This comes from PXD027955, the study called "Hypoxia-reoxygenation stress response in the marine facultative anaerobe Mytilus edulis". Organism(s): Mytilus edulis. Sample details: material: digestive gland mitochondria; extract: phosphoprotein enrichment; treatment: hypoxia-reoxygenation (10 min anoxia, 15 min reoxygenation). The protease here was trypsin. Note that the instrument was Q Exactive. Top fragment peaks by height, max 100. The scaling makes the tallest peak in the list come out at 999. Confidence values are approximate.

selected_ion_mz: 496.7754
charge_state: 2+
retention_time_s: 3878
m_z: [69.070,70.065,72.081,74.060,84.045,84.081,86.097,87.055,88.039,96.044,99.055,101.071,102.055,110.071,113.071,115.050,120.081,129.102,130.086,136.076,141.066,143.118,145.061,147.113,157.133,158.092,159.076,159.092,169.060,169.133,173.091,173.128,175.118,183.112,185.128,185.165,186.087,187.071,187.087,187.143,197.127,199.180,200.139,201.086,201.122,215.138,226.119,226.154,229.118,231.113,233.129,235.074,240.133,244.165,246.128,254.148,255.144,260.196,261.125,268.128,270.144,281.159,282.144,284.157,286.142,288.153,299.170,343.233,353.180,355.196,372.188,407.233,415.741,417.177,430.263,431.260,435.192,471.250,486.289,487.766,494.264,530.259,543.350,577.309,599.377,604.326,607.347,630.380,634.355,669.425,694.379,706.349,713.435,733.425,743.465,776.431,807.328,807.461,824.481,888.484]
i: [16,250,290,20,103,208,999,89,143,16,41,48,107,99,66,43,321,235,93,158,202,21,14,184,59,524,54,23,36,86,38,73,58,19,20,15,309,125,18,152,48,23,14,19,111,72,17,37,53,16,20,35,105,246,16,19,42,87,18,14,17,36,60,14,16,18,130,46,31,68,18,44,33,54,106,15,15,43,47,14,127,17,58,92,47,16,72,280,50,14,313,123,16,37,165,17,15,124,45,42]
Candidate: NALSLSM(ox)LK
Match confidence: confident
Chemical formula: C42H77N11O14S
Share of listed intensity explained: 49%
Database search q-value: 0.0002
Species: Mytilus edulis
Observed mass: 991.536 Da
Order not shown by the fragments: N1-A2
Labelled peaks:
- 84.081: K-17 immonium
- 86.097: L/I immonium
- 87.055: a1
- 129.102: y1-18
- 130.086: y1-17
- 147.113: y1
- 158.092: a2
- 169.060: b2-17
- 186.087: b2
- 260.196: y2
- 270.144: internal SLS-18
- 281.159: b3-18
- 282.144: b3-17
- 288.153: internal SLS
- 299.170: b3
- 343.233: y3-64
- 407.233: y3
- 430.263: y4-64
- 435.192: internal SLSM(ox)
- 487.766: precursor-18^2
- 494.264: y4
- 543.350: y5-64
- 607.347: y5
- 630.380: y6-64
- 694.379: y6
- 743.465: y7-64
- 807.461: y7